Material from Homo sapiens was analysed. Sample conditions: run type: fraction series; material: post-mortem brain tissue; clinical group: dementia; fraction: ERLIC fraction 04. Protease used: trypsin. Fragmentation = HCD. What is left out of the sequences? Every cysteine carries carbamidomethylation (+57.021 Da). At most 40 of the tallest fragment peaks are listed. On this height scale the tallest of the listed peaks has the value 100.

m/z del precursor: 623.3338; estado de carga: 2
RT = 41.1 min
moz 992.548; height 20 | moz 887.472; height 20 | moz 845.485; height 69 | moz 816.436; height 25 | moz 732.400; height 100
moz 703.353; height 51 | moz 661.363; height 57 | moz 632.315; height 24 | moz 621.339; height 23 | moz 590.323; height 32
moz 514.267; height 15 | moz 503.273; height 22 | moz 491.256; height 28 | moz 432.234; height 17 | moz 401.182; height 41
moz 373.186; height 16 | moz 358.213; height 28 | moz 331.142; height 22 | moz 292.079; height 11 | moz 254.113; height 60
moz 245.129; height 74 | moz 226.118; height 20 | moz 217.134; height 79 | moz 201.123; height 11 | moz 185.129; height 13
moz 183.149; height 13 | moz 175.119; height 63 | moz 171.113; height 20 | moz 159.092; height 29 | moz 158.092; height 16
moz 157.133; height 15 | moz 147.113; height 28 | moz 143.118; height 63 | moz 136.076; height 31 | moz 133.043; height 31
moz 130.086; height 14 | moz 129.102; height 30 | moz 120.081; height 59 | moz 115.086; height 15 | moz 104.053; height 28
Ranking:
- [+42.0106]-NPFLAAVTTNR | 99%
Mods: acetylation on the N-terminus
Elemental formula: C55H88N16O17
Calculated monoisotopic mass: 1244.6513 Da
Precursor mass error: +1.4 ppm
Intensity explained: 67%
Bonds covered: 7 of 10
Protein: NADPH--cytochrome P450 reductase (POR, P16435)
Annotation:
moz 992.548; height 20; ion y9 | moz 887.472; height 20; ion ? | moz 845.485; height 69; ion y8 | moz 816.436; height 25; ion ? | moz 732.400; height 100; ion y7
moz 703.353; height 51; ion ? | moz 661.363; height 57; ion y6 | moz 632.315; height 24; ion ? | moz 621.339; height 23; ion ? | moz 590.323; height 32; ion y5
moz 514.267; height 15; ion b4 | moz 503.273; height 22; ion ? | moz 491.256; height 28; ion y4 | moz 432.234; height 17; ion ? | moz 401.182; height 41; ion b3
moz 373.186; height 16; ion a3 | moz 358.213; height 28; ion int(PFL) | moz 331.142; height 22; ion ? | moz 292.079; height 11; ion ? | moz 254.113; height 60; ion b2
moz 245.129; height 74; ion int(PF) | moz 226.118; height 20; ion a2 | moz 217.134; height 79; ion int(PF-CO) | moz 201.123; height 11; ion int(VT) | moz 185.129; height 13; ion int(LA)
moz 183.149; height 13; ion ? | moz 175.119; height 63; ion y1 | moz 171.113; height 20; ion int(AV) | moz 159.092; height 29; ion ? | moz 158.092; height 16; ion y1-NH3
moz 157.133; height 15; ion int(LA-CO) | moz 147.113; height 28; ion ? | moz 143.118; height 63; ion int(AV-CO) | moz 136.076; height 31; ion ? | moz 133.043; height 31; ion ?
moz 130.086; height 14; ion ? | moz 129.102; height 30; ion ? | moz 120.081; height 59; ion imm(F) | moz 115.086; height 15; ion ? | moz 104.053; height 28; ion ?